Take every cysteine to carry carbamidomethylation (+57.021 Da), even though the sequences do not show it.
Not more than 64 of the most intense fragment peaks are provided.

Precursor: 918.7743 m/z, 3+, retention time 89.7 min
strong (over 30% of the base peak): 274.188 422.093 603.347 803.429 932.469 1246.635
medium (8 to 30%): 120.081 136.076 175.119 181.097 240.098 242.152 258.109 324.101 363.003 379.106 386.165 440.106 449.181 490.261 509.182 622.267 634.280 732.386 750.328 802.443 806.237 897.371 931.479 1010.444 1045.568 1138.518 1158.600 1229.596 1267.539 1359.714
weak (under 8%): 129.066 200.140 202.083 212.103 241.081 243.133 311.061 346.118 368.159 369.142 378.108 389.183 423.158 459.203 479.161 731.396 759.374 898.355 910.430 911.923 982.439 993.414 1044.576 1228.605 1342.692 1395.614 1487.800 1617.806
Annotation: immonium Y = 136.076 | y1+ = 175.119 | internal SN = 202.083 | internal QE-H2O = 240.098 | internal QL = 242.152 | internal LE = 243.133 | internal QE = 258.109 | y2+ = 274.188 | b2+ = 324.101 | internal CGQ = 346.118 | internal QEQ-H2O = 368.159 | internal QEQ = 386.165 | internal LQM[+15.9949] = 389.183 | internal CGQL = 459.203 | y4+ = 490.261 | b4+ = 509.182 | y5+ = 603.347 | b5+ = 622.267 | y6+ = 732.386 | b6+ = 750.328 | y7+ = 803.429 | b7+ = 897.371 | y8+ = 932.469 | b8-NH3+ = 993.414 | b8+ = 1010.444 | y9+ = 1045.568 | b9+ = 1138.518 | y11-H2O+ = 1228.605 | y11-NH3+ = 1229.596 | y11+ = 1246.635 | b10+ = 1267.539 | y12-NH3+ = 1342.692 | y12+ = 1359.714 | b11+ = 1395.614
Interpretation: YCGQLQM[+15.9949]IQEQISNLEAQ[+0.9840]ITDVR
ID confidence: confident
Not ruled out: none found
PTMs: oxidation on M7 and deamidation on Q18 | Precursor error: +0.4 ppm | Matched intensity: 68% | Cleavages seen: 18 of 22 | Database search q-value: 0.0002 | Protein: Keratin, type I cytoskeletal 9 (KRT9, P35527) | Residues: 405-427 | Species: Homo sapiens | Neutral mass: 2753.301 Da | Stretches of unproven order: Y1-C2, G3-Q4, S13-N14, T20-D21

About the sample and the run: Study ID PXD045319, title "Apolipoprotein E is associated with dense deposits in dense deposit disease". The sample was taken from Homo sapiens. The sample: material: laser-microdissected glomeruli (FFPE kidney biopsy). Protein digestion was performed with trypsin.